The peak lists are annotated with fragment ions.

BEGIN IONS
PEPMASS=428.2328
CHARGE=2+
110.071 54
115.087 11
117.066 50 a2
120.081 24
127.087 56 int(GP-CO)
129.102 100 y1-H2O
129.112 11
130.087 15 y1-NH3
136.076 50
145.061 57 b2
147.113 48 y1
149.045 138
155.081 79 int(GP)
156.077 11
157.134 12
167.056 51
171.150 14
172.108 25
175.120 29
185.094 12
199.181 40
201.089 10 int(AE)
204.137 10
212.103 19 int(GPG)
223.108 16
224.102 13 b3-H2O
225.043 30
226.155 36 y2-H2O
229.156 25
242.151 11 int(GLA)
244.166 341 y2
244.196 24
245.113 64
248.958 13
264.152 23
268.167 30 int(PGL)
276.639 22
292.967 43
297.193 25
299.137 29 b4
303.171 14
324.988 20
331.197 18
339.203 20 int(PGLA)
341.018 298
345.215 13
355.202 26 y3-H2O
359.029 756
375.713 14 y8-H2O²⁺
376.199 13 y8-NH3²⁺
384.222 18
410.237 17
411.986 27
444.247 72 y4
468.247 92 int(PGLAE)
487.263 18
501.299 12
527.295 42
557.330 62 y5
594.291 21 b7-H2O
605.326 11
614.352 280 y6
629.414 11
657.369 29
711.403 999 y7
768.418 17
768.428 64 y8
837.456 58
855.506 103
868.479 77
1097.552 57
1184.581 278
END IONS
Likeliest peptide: SGPGLAEPK (99%)
Modified residues: none; Chemical formula: C37H62N10O13; Precursor mass error: +1.5 ppm; Share of listed intensity explained: 49%; Backbone bonds with an ion: 7 of 8; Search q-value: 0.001; Protein's organism: Homo sapiens; Neutral mass: 854.451 Da; Order not shown by the fragments: A6-E7

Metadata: The sample comes from Homo sapiens. enzyme=trypsin. The data come from LTQ Orbitrap Elite. These are deconvoluted peaks, so an ion of higher charge, the precursor included, can appear at its 1+ m/z.